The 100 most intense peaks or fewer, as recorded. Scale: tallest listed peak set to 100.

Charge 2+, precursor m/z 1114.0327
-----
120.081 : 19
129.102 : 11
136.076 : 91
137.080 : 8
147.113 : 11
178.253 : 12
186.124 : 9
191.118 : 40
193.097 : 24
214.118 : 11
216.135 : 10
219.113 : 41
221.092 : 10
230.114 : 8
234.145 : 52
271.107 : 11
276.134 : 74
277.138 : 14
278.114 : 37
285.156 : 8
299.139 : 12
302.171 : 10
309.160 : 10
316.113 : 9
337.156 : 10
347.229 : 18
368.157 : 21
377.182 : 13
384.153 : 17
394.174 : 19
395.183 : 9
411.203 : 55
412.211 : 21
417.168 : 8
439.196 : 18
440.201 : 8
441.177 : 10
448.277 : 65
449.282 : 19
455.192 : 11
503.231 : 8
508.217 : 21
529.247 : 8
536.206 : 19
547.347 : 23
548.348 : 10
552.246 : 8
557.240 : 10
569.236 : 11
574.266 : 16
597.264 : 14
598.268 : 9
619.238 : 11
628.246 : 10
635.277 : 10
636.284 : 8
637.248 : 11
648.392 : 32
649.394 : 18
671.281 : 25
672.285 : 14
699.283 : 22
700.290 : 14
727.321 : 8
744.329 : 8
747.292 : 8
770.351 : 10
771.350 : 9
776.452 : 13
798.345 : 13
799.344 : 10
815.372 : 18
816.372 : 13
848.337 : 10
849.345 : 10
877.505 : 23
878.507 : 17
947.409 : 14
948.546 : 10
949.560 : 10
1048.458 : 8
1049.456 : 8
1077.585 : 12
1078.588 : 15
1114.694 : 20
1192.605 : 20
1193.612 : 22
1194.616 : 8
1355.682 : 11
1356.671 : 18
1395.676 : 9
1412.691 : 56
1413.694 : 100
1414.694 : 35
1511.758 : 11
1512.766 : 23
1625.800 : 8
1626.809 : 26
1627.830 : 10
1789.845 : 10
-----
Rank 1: AFGYYNVGYDEATQTVTISK (confidence 0.99)
Chemical formula: C101H147N23O34 | Theoretical neutral mass: 2226.0481 Da | Error: +1.2 ppm | Intensity explained: 60% | Backbone bonds with an ion: 16 of 19 | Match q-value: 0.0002 | From protein: Copper amine oxidase-like protein (Moth_2343, Q2RG10) | Position in protein: 732-751 | Precursor neutral mass: 2226.051 Da | Specificity: one end was not made by the enzyme
What each peak is:
147.113  y1
234.145  y2
347.229  y3
448.277  y4
547.347  y5
648.392  y6
776.452  y7
877.505  y8
1077.585  y10
1192.605  y11
1412.691  y13
1511.758  y14
1625.800  y15
219.113  b2
276.134  b3
439.196  b4
815.372  b7
129.102  y1-H2O
216.135  y2-H2O
1395.676  y13-NH3
699.283  b6-NH3
798.345  b7-NH3
191.118  a2
411.203  a4
186.124  internal-NV-CO
193.097  internal-GY-CO
214.118  internal-NV
221.092  internal-GY
230.114  internal-TQ
278.114  internal-YN
302.171  internal-TVT
316.113  internal-DEA
377.182  internal-YNV
384.153  internal-GYY
441.177  internal-YYN
120.081  immonium F
136.076  immonium Y
137.080  immonium Y iso1
277.138  b3 iso1
440.201  b4 iso1
449.282  y4 iso1
548.348  y5 iso1
649.394  y6 iso1
700.290  b6-NH3 iso1
799.344  b7-NH3 iso1
816.372  b7 iso1
878.507  y8 iso1
1078.588  y10 iso1
1193.612  y11 iso1
1194.616  y11 iso2

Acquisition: Species: Moorella thermoacetica ATCC 39073. Sample conditions: strain: ATCC 39073. Digestion of the proteins employed trypsin. Data were collected with HCD fragmentation on Orbitrap Fusion Lumos.